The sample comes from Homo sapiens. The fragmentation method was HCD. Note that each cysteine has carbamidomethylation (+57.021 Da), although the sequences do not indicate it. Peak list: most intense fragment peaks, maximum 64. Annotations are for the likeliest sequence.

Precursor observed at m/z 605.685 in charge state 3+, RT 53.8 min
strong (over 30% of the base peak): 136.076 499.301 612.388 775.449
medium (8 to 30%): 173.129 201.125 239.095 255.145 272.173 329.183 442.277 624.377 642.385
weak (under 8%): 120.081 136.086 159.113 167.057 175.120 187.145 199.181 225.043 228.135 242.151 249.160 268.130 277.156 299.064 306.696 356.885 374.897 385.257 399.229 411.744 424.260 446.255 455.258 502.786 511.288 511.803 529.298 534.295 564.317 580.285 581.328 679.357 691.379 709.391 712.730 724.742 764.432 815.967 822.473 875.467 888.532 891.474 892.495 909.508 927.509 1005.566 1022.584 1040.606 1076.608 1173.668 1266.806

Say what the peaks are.
175.12 is y1 +R; 272.17 is y2 +P; 385.26 is y3 +L; 442.28 is y4 +G; 499.30 is y5 +G; 612.39 is y6 +L; 306.70 is y6²⁺; 775.45 is y7 +Y; 888.53 is y8 +L; 1076.61 is y10 +ST; 1173.67 is y11 +P; 201.13 is b2 +TV; 329.18 is b3 +Q; 529.30 is b5 +LS; 642.39 is b6 +L; 927.51 is b9 +PST; 1040.61 is b10 +L; 255.15 is y2-NH3; 424.26 is b4-H2O; 511.29 is b5-H2O; 624.38 is b6-H2O; 909.51 is b9-H2O; 1022.58 is b10-H2O; 173.13 is a2; 228.14 is int VQ; 242.15 is int QL; 249.16 is int LY-CO; 277.16 is int LY; 136.08 is Y immonium

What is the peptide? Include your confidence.
TVQLSLPSTLYLGGLPR
How sure: 99%

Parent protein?
Carbonic anhydrase 14 (CA14, Q9ULX7), residues 85 to 101.

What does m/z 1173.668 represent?
That peak, m/z 1173.668, is y11: the last 11 residues (PSTLYLGGLPR), charge 1+.